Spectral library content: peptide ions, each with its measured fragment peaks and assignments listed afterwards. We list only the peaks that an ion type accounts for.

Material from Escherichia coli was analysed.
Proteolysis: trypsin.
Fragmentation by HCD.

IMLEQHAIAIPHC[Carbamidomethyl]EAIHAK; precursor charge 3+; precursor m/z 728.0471
peak_mz 173.0919 y 27 ann internal EA-CO
peak_mz 183.0763 y 30 ann internal EA-H2O
peak_mz 201.0868 y 25 ann internal EA
peak_mz 209.1033 y 8 ann internal HA
peak_mz 217.1359 y 13 ann a2
peak_mz 218.1501 y 13 ann y2
peak_mz 235.1187 y 10 ann internal PH
peak_mz 245.1308 y 9 ann b2
peak_mz 355.2086 y 14 ann y3
peak_mz 483.2343 y 12 ann y8++
peak_mz 531.7611 y 47 ann y9++
peak_mz 595.2266 y 8 ann internal PHC[Carbamidomethyl]EA
peak_mz 690.3535 y 9 ann y18+++
peak_mz 708.3135 y 17 ann internal PHC[Carbamidomethyl]EAI
peak_mz 784.4101 y 12 ann y14++
peak_mz 823.4135 y 9 ann b7
peak_mz 828.4034 y 25 ann y7
peak_mz 912.9627 y 9 ann y16++
peak_mz 965.4641 y 13 ann y8
peak_mz 969.5045 y 13 ann y17++
peak_mz 1007.5281 y 16 ann b9
peak_mz 1035.0255 y 20 ann y18++
peak_mz 1062.5151 y 100 ann y9
peak_mz 1175.5979 y 15 ann y10
peak_mz 1246.6366 y 20 ann y11
peak_mz 1359.7217 y 13 ann y12
peak_mz 1430.7572 y 10 ann y13
ID confidence: 0.99

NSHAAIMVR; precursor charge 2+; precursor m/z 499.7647
peak_mz 158.0922 y 3 ann y1-NH3
peak_mz 174.0871 y 7 ann a2
peak_mz 175.1190 y 19 ann y1
peak_mz 181.1088 y 6 ann internal HA-CO
peak_mz 185.0555 y 2 ann b2-NH3
peak_mz 197.1039 y 3 ann internal SH-CO
peak_mz 202.0824 y 3 ann b2
peak_mz 207.0877 y 3 ann internal SH-H2O
peak_mz 209.1033 y 14 ann internal HA
peak_mz 225.0984 y 9 ann internal SH
peak_mz 256.1648 y 2 ann internal AAI
peak_mz 257.1611 y 4 ann y2-NH3
peak_mz 274.1856 y 3 ann y2
peak_mz 296.1353 y 3 ann internal SHA
peak_mz 321.1300 y 10 ann b3-H2O
peak_mz 322.1120 y 4 ann b3-NH3
peak_mz 339.1407 y 14 ann b3
peak_mz 388.2017 y 5 ann y3-NH3
peak_mz 393.1532 y 3 ann b4-NH3
peak_mz 399.2260 y 44 ann y7++
peak_mz 405.2282 y 9 ann y3
peak_mz 410.1780 y 7 ann b4
peak_mz 442.7433 y 10 ann y8++
peak_mz 481.2149 y 5 ann b5
peak_mz 490.7582 y 4 ann precursor-H2O++
peak_mz 491.2519 y 13 ann precursor-NH3++
peak_mz 518.3123 y 15 ann y4
peak_mz 589.3494 y 64 ann y5
peak_mz 594.3021 y 4 ann b6
peak_mz 660.3864 y 100 ann y6
peak_mz 725.3416 y 2 ann b7
peak_mz 797.4462 y 19 ann y7
ID confidence: 0.99